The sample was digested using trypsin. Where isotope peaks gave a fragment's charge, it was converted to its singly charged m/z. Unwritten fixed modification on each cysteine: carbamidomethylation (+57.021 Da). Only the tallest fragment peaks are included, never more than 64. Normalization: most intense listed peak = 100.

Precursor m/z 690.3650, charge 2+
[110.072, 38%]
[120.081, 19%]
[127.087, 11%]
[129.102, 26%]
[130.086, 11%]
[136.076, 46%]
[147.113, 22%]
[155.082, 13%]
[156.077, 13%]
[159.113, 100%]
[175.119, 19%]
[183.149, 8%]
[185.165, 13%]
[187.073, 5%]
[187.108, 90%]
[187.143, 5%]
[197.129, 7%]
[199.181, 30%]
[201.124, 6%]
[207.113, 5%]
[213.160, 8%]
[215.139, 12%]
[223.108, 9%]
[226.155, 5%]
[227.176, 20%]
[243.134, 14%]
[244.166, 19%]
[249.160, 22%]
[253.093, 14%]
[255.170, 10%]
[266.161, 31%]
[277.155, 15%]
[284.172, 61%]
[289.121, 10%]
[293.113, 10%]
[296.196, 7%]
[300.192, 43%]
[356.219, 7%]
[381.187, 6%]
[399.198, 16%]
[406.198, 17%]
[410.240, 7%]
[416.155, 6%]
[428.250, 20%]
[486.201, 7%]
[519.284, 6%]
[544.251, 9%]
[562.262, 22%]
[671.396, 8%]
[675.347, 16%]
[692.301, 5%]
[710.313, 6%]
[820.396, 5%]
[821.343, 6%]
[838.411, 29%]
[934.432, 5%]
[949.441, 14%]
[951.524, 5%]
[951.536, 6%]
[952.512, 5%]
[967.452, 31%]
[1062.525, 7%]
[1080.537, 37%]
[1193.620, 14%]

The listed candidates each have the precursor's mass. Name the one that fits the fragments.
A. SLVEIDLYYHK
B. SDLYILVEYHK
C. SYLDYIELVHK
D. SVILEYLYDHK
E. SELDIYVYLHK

The answer is D.

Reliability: 99%
Peak identities:
159.113  a(2)
187.108  b(2)
284.172  y(2)
136.076  imm. Y
300.192  b(3)
110.072  imm. H
1080.537  y(8)
266.161  y(2)-H2O
967.452  y(7)
199.181  IL-CO internal
838.411  y(6)
129.102  y(1)-H2O
249.160  YL-CO internal
562.262  y(4)
147.113  y(1)
227.176  IL internal
406.198  LEY internal
399.198  y(3)
675.347  y(5)
277.155  YL internal
243.134  LE internal
1193.620  y(9)
949.441  y(7)-H2O
253.093  DH internal
185.165  VI-CO internal
215.139  LE-CO internal
130.086  y(1)-NH3
293.113  EY internal
544.251  y(4)-H2O
213.160  VI internal
356.219  ILE internal
1062.525  y(8)-H2O
381.187  y(3)-H2O
416.155  YDH internal
519.284  ILEY internal
820.396  y(6)-H2O